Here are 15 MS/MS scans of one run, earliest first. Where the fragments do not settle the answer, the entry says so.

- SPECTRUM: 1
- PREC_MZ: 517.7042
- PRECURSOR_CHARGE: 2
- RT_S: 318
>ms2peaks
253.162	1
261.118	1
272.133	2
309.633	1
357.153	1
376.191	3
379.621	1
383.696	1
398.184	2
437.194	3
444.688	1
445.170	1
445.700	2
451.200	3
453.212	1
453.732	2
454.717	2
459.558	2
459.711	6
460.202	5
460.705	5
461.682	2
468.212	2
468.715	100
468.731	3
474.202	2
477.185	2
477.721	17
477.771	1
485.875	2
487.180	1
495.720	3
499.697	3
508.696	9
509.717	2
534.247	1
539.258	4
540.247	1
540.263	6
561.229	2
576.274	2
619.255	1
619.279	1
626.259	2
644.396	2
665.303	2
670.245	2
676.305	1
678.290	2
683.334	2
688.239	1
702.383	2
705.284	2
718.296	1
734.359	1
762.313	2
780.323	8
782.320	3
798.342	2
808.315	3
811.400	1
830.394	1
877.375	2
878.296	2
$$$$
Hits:
#1 RDGS(+79.97)YGSGR	0.95
Annotation:
y4: 376.19
y5: 539.26
y8: 878.30
b2: 272.13
y6-H2O: 688.24
y7-H3PO4: 665.30
y8-H3PO4: 780.32
b4-H3PO4: 398.18
b6-H3PO4++: 309.63
b7-H3PO4: 705.28
b8-H3PO4: 762.31
precursor-H3PO4++: 468.72
precursor-H2O++: 508.70

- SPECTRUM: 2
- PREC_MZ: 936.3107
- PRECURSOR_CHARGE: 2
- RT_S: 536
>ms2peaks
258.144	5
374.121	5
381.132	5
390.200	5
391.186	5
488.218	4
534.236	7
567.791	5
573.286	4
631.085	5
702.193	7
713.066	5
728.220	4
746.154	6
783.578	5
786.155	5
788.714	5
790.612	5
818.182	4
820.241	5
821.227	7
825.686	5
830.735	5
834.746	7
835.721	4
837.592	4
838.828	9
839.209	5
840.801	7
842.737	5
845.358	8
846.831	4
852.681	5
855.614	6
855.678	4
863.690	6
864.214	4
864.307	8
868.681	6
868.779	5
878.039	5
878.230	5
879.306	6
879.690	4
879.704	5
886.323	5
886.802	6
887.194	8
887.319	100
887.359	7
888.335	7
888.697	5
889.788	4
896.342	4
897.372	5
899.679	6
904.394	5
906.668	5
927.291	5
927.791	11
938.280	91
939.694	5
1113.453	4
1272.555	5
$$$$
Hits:
#1 RS(+79.97)EDES(+79.97)ETEDEEEK	0.30
#2 RSEDES(+79.97)ET(+79.97)EDEEEK	0.25
#3 none of these	0.45
The fragments leave the site open.
Annotation (first sequence):
y4: 534.24
b6: 864.21
y2-H2O: 258.14
precursor-H3PO4++: 887.32
precursor-H2O++: 927.29
precursor-NH3++: 927.79
EDE internal: 374.12

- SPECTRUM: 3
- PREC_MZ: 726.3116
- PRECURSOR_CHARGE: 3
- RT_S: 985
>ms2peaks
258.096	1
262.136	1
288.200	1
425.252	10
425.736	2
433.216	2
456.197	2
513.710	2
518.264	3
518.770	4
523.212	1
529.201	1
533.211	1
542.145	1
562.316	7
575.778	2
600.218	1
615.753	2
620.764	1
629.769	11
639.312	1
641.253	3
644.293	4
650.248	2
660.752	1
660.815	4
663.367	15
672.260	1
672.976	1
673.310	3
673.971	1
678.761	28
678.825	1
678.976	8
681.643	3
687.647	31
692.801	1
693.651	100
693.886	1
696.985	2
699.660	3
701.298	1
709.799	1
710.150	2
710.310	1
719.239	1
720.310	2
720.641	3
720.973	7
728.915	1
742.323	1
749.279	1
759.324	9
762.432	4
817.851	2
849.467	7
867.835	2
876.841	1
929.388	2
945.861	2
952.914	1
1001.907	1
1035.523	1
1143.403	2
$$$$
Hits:
#1 REEQTDTS(+79.97)DGESVTHHIR	0.65
#2 REEQTDT(+79.97)SDGESVTHHIR	0.30
The fragments leave the site open.
Annotation (first sequence):
y2: 288.20
y3: 425.25
y4: 562.32
y5: 663.37
y6: 762.43
y7: 849.47
y9: 1035.52
y9++: 518.26
y10++: 575.78
y12++: 709.80
y14++: 817.85
b5: 644.29
b6: 759.32
b10++: 600.22
b15++: 876.84
b17++: 1001.91
y12-H3PO4++: 660.82
y12-NH3++: 701.30
b8-H3PO4: 929.39
b11-H3PO4++: 615.75
b13-NH3++: 749.28
b15-H2O++: 867.84
b17-H3PO4++: 952.91
precursor-H3PO4+++: 693.65
precursor-H2O+++: 720.31
precursor-NH3+++: 720.64
y9++ 13C: 518.77
precursor-NH3+++ 13C: 720.97

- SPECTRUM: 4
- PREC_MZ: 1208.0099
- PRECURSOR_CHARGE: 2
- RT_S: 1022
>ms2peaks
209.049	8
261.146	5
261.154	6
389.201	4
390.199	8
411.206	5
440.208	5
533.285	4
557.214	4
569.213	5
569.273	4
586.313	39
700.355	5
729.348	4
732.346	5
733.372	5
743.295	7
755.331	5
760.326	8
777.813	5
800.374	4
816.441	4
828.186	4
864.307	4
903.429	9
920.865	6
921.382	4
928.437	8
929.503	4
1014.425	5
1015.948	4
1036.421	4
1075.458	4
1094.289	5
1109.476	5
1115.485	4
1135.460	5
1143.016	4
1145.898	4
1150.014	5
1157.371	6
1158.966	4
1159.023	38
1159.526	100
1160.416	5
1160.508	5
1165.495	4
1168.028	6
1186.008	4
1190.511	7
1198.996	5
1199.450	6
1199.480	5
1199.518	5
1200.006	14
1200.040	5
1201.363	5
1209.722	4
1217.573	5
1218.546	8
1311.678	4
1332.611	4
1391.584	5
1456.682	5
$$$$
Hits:
#1 S(+79.97)TVTGERQSGDGQESTEPVENK	0.70
#2 STVTGERQS(+79.97)GDGQESTEPVENK	0.15
#3 none of these	0.15
The fragments leave the site open.
Annotation (first sequence):
y2: 261.15
y3: 390.20
y5: 586.31
y8: 903.43
y11: 1217.57
y12: 1332.61
y19-NH3++: 1015.95
b8-H2O: 921.38
b9-H3PO4: 928.44
precursor-H3PO4++: 1159.02
precursor-H2O++: 1199.00
precursor-NH3++: 1199.52
precursor-H3PO4++ 13C: 1159.53

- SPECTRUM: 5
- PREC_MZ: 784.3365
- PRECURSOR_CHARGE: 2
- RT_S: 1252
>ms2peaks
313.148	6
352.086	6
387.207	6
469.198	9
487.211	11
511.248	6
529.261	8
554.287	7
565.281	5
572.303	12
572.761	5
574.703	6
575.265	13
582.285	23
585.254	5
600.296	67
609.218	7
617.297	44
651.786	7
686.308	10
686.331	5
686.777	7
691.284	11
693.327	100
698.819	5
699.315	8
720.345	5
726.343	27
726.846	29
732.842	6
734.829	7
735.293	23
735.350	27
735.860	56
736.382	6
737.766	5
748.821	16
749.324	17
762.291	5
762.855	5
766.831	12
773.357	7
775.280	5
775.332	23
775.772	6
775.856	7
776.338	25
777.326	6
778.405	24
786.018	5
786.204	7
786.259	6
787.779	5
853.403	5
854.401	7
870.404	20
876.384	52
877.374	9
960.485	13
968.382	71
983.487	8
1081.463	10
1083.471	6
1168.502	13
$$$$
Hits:
#1 APSGSSLPSS(+79.97)PGSNSR	0.85
#2 APSGSSLPS(+79.97)SPGSNSR	0.10
The fragments leave the site open.
Annotation (first sequence):
y6: 617.30
y9: 968.38
y10: 1081.46
y11: 1168.50
y15++: 748.82
b4: 313.15
b6: 487.21
b7: 600.30
y8-H3PO4: 773.36
y9-H3PO4: 870.40
y10-H3PO4: 983.49
y14-H2O++: 691.28
b6-H2O: 469.20
b7-H2O: 582.29
b10-H3PO4: 853.40
a7: 572.30
precursor-H3PO4++: 735.35
precursor-H2O++: 775.33
PSS(+79.97) internal: 352.09
PSGSSL internal: 529.26
y15++ 13C: 749.32

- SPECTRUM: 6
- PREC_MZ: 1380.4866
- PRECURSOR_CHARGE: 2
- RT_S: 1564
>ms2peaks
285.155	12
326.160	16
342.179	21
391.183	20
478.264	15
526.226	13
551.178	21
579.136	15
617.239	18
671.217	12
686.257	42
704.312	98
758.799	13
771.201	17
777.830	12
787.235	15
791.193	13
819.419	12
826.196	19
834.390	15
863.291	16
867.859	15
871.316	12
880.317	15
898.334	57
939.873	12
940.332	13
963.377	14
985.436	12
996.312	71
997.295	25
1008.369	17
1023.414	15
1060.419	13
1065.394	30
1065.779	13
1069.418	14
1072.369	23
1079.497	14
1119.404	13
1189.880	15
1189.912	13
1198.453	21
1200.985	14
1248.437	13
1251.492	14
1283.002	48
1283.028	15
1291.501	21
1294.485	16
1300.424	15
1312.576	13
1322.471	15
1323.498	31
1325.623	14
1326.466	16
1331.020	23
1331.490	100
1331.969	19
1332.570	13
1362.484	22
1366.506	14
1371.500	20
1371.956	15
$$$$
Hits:
#1 GLNGC(+57.02)DS(+79.97)PDPDADDSVGHS(+79.97)PESEDK	0.98
Annotation:
y3: 391.18
y6: 704.31
y7: 871.32
y8: 1008.37
y9: 1065.39
y11: 1251.49
y12: 1366.51
y17++: 940.33
y19++: 1072.37
b3: 285.16
b4: 342.18
b6: 617.24
b9: 996.31
y18-H3PO4++: 939.87
b7-H3PO4: 686.26
b8-H2O: 863.29
b9-H3PO4: 898.33
precursor-H3PO4++: 1331.49
precursor-H2O++: 1371.50
precursor-NH3++: 1371.96

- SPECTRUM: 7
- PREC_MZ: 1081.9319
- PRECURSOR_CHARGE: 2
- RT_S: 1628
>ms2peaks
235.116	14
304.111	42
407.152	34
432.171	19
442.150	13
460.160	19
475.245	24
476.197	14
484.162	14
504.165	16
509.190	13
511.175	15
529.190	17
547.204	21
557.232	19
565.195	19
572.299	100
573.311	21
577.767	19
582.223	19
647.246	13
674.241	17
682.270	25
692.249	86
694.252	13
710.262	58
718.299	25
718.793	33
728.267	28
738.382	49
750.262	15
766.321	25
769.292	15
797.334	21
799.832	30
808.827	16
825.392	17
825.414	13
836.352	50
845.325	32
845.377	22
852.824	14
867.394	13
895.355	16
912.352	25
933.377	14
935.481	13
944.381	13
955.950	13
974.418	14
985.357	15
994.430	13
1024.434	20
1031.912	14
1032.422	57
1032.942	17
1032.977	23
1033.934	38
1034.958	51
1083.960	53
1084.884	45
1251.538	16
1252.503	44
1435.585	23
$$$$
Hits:
#1 STDSSSYPSPC(+57.02)ASPS(+79.97)PPSSGK	0.90
Annotation:
y5: 475.25
y6: 572.30
y8: 836.35
y10: 994.43
y14: 1435.59
y14++: 718.30
y15++: 799.83
b3: 304.11
b7: 728.27
b9: 912.35
y8-H3PO4: 738.38
y9-H3PO4: 825.41
b5-H2O: 460.16
b6-H2O: 547.20
b7-H2O: 710.26
precursor-H3PO4++: 1032.94

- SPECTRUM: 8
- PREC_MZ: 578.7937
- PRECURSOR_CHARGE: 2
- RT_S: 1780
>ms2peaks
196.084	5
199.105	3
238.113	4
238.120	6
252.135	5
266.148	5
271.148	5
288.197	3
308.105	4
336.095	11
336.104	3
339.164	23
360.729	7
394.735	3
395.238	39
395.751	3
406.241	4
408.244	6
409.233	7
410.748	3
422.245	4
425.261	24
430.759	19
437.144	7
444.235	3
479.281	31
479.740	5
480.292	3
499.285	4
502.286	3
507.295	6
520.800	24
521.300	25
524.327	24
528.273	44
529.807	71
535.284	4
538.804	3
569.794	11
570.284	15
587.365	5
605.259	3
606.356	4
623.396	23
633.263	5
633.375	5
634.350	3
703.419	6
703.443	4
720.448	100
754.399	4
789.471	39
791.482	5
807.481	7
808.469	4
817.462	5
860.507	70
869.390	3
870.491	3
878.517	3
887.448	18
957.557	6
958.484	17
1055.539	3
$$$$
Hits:
#1 TPAS(+79.97)PVVHIR	0.99
Annotation:
y3: 425.26
y4: 524.33
y5: 623.40
y6: 720.45
y6++: 360.73
y7: 887.45
y8: 958.48
y8++: 479.74
y9: 1055.54
y9++: 528.27
b2: 199.11
b4: 437.14
b6: 633.26
b8: 869.39
y4-NH3: 507.30
y6-NH3: 703.42
y7-H3PO4: 789.47
y7-H3PO4++: 395.24
y8-H3PO4: 860.51
y8-H3PO4++: 430.76
y9-H3PO4: 957.56
y9-H3PO4++: 479.28
b3-H2O: 252.14
b4-H3PO4: 339.16
b6-H3PO4: 535.28
b7-H3PO4: 634.35
precursor-H3PO4++: 529.81
precursor-H2O++: 569.79
precursor-NH3++: 570.28
PAS(+79.97) internal: 336.10

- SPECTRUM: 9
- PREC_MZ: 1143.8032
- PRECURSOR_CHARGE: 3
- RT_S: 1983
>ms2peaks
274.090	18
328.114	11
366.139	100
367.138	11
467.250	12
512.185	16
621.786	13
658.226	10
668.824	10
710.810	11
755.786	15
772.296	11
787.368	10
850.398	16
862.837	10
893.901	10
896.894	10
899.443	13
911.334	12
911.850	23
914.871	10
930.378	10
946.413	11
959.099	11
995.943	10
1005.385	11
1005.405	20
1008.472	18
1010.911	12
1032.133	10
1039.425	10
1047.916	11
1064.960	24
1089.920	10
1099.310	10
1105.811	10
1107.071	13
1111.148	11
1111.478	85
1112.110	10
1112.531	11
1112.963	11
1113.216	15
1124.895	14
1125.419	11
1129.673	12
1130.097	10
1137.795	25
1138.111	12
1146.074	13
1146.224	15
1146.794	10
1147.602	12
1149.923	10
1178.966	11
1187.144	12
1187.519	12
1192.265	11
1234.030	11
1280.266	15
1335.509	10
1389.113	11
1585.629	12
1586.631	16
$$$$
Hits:
#1 KESETQC(+57.02)QTENKYDSVSGEANDSS(+79.97)WNDIK	0.15
#2 KES(+79.97)ETQC(+57.02)QTENKYDSVSGEANDSSWNDIK	0.10
#3 KESETQC(+57.02)QTENKYDSVSGEANDS(+79.97)SWNDIK	0.10
#4 KESET(+79.97)QC(+57.02)QTENKYDSVSGEANDSSWNDIK	0.10
#5 none of these	0.55
The fragments leave the site open.
Annotation (first sequence):
y18++: 1047.92
y27++: 1586.63
b15++: 914.87
b27++: 1585.63
y8-H3PO4: 946.41
y18-NH3++: 1039.43
precursor-H3PO4+++: 1111.15
precursor-H2O+++: 1137.80
precursor-NH3+++: 1138.11

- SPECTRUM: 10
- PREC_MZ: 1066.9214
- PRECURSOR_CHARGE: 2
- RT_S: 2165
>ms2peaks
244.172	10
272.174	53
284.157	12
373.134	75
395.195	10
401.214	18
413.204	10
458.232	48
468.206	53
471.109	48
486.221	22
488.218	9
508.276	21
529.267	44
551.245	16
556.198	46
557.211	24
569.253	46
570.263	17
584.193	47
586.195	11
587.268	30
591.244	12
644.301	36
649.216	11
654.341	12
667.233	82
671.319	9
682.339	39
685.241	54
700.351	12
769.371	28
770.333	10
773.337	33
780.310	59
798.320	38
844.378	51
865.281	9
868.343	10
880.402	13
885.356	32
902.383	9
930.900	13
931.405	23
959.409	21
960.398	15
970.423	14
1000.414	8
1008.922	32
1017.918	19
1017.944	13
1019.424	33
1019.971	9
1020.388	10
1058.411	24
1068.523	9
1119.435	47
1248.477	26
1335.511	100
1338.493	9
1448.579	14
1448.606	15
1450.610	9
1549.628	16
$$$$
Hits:
#1 SSS(+79.97)EITLSEC(+57.02)DAEDAGEPR	0.75
#2 SS(+79.97)SEITLSEC(+57.02)DAEDAGEPR	0.15
The fragments leave the site open.
Annotation (first sequence):
y2: 272.17
y3: 401.21
y4: 458.23
y5: 529.27
y6: 644.30
y7: 773.34
y8: 844.38
y9: 959.41
y10: 1119.44
y11: 1248.48
y12: 1335.51
y13: 1448.61
y14: 1549.63
b4: 471.11
b5: 584.19
b6: 685.24
b7: 798.32
b8: 885.36
y17-H3PO4++: 930.90
b4-H3PO4: 373.13
b5-H3PO4: 486.22
b6-H3PO4: 587.27
b6-H2O: 667.23
b7-H3PO4: 700.35
b7-H2O: 780.31
a5: 556.20
a7: 770.33
precursor-H3PO4++: 1017.94
precursor-NH3++: 1058.41
y17-H3PO4++ 13C: 931.41

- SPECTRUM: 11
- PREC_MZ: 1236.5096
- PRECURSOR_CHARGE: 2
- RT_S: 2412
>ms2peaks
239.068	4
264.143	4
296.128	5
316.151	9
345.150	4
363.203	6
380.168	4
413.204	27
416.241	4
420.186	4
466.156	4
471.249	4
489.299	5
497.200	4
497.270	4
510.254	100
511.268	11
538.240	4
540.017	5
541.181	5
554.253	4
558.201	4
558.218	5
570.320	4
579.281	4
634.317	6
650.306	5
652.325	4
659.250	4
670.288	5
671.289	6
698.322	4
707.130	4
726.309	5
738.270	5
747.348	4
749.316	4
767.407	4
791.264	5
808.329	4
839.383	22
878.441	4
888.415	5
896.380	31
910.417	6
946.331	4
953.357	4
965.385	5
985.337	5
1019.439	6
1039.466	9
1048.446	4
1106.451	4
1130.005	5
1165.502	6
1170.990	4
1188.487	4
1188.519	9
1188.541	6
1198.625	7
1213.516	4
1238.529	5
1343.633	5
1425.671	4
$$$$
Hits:
#1 DGAEGQPALAETS(+79.97)PTAPEC(+57.02)PPPAE	0.80
#2 DGAEGQPALAET(+79.97)SPTAPEC(+57.02)PPPAE	0.10
The fragments leave the site open.
Annotation (first sequence):
y3: 316.15
y4: 413.20
y5: 510.25
y6: 670.29
y8: 896.38
y11: 1165.50
b6: 558.22
b8: 726.31
b9: 839.38
b10: 910.42
b11: 1039.47
b6-NH3: 541.18
PPPA internal: 363.20

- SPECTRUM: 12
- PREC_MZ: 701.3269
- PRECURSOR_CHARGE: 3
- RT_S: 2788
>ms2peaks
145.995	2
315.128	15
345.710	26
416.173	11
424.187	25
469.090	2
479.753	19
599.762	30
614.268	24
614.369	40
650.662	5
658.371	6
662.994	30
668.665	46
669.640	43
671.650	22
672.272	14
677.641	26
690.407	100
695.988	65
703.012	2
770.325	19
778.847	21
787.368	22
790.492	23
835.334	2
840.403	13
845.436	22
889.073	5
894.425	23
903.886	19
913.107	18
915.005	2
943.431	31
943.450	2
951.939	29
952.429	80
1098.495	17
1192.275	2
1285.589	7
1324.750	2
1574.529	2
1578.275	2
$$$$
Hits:
#1 AQDTISRGSDDS(+79.97)VPVISFK	0.35
#2 AQDTISRGS(+79.97)DDSVPVISFK	0.30
#3 AQDTIS(+79.97)RGSDDSVPVISFK	0.25
The fragments leave the site open.
Annotation (first sequence):
y6: 690.41
y6++: 345.71
y14++: 787.37
y16++: 894.43
y17++: 951.94
b3: 315.13
b4: 416.17
y14-NH3++: 778.85
y16-H3PO4++: 845.44
y17-NH3++: 943.43
precursor-H3PO4+++: 668.67

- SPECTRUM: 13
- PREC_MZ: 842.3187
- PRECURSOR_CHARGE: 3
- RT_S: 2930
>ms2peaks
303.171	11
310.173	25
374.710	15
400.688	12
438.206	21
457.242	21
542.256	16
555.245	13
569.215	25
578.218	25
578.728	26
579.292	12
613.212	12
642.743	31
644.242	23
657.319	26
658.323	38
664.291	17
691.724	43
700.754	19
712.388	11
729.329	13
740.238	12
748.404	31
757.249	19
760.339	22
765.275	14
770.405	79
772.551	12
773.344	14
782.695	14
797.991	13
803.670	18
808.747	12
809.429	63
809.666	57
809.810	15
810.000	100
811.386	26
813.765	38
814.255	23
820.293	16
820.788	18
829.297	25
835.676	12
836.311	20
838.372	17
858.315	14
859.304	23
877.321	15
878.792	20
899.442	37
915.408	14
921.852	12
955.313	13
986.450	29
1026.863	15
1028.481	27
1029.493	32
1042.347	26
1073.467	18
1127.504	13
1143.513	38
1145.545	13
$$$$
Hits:
#1 EC(+57.02)DHSQTDS(+79.97)LEDEEIEAFYK	0.70
#2 EC(+57.02)DHSQT(+79.97)DSLEDEEIEAFYK	0.15
#3 EC(+57.02)DHS(+79.97)QTDSLEDEEIEAFYK	0.10
The fragments leave the site open.
Annotation (first sequence):
y2: 310.17
y3: 457.24
y5: 657.32
y6: 770.41
y7: 899.44
y8: 1028.48
y9: 1143.51
b6: 757.25
b11++: 691.72
b13++: 813.77
b6-NH3: 740.24
b8-H2O: 955.31
b9-H3PO4: 1042.35
b10-H3PO4++: 578.22
b11-H3PO4++: 642.74
b14-H3PO4++: 829.30
precursor-H3PO4+++: 809.67
precursor-H2O+++: 836.31
precursor-H3PO4+++ 13C: 810.00

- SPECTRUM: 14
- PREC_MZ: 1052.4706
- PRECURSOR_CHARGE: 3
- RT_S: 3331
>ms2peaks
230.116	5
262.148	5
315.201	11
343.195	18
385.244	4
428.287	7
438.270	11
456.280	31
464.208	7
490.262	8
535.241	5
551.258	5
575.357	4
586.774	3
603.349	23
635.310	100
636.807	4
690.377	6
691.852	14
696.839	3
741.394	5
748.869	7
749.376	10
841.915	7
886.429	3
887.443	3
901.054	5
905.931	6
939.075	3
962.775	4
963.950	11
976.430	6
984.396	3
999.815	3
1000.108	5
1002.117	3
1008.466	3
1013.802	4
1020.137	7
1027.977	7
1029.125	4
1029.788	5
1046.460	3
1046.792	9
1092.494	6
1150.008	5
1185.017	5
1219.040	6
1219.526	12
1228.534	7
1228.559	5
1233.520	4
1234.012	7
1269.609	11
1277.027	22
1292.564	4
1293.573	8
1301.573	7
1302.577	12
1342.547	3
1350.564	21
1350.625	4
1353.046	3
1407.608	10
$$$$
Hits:
#1 ASALLFSS(+79.97)DEEDQWNIPASQTHLASDSR	0.90
#2 ASALLFS(+79.97)SDEEDQWNIPASQTHLASDSR	0.05
The fragments leave the site open.
Annotation (first sequence):
y2: 262.15
y4: 464.21
y5: 535.24
y8: 886.43
y10++: 551.26
y12: 1269.61
y12++: 635.31
y13++: 691.85
y14++: 748.87
y15++: 841.92
y16++: 905.93
y18++: 1027.98
y19++: 1092.49
y20++: 1150.01
y21++: 1233.52
y22++: 1277.03
y23++: 1350.56
b3: 230.12
b4: 343.20
b5: 456.28
b6: 603.35
b7: 690.38
y23-H3PO4++: 1301.57
b5-H2O: 438.27
b23-NH3++: 1302.58
a4: 315.20
a5: 428.29
precursor-H2O+++: 1046.46
precursor-NH3+++: 1046.79
SALL internal: 385.24
y14++ 13C: 749.38
y21++ 13C: 1234.01

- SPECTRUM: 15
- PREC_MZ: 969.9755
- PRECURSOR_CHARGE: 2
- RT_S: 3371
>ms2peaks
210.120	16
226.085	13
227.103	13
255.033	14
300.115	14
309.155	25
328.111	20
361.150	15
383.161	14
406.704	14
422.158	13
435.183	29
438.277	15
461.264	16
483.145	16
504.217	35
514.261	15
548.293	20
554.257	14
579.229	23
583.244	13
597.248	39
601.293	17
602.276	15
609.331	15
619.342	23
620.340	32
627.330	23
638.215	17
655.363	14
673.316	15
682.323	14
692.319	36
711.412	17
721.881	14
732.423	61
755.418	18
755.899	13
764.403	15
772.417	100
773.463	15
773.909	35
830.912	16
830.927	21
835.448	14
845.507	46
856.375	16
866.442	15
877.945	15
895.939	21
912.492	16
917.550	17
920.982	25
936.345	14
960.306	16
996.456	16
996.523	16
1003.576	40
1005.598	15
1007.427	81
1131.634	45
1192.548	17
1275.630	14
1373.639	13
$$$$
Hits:
#1 S(+79.97)IDPDSIQSALLASGLGSK	0.98
Annotation:
y7: 619.34
y8: 732.42
y9: 845.51
y11: 1003.58
y12: 1131.63
y16++: 772.42
b6-H3PO4: 597.25
b10-H3PO4: 996.46
b13-H2O: 1373.64
precursor-H3PO4++: 920.98
DPD internal: 328.11

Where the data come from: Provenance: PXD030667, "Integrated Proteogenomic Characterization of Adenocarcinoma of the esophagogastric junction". The sample was prepared from Homo sapiens. The sample was digested using trypsin. Source instrument: autoflex.